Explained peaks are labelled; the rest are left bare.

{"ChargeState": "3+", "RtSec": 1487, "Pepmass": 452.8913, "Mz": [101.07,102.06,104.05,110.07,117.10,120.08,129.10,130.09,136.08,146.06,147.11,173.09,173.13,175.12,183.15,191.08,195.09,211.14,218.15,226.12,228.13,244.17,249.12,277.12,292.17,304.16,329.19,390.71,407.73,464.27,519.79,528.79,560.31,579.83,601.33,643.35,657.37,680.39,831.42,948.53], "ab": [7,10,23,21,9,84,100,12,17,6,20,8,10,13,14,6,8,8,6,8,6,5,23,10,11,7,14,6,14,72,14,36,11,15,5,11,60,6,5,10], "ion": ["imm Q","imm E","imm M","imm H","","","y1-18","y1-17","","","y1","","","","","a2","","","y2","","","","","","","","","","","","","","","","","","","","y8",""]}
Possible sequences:
1. MSIGHEAN[Deamidated]GQLAK - low
Neutral mass: 1355.652 Da

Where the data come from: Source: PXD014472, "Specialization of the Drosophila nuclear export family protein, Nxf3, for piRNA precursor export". The sample comes from Drosophila melanogaster. The study asks how piRNA precursors from dual-strand clusters in Drosophila ovaries are exported from the nucleus, and identifies Bootlegger and Nxf3 as required factors. Nxf3 was immunoprecipitated from wild-type ovaries and its co-purifying proteins were identified by mass spectrometry. Sample conditions: strain: w1118; material: ovary; genotype: wild type (control); time: 3-5 days old; treatment: Nxf3 immunoprecipitation; extract: anti-Nxf3 immunoprecipitate, on-bead trypsin digest. Proteolysis: trypsin. How were the spectra acquired? On Q Exactive HF, using HCD.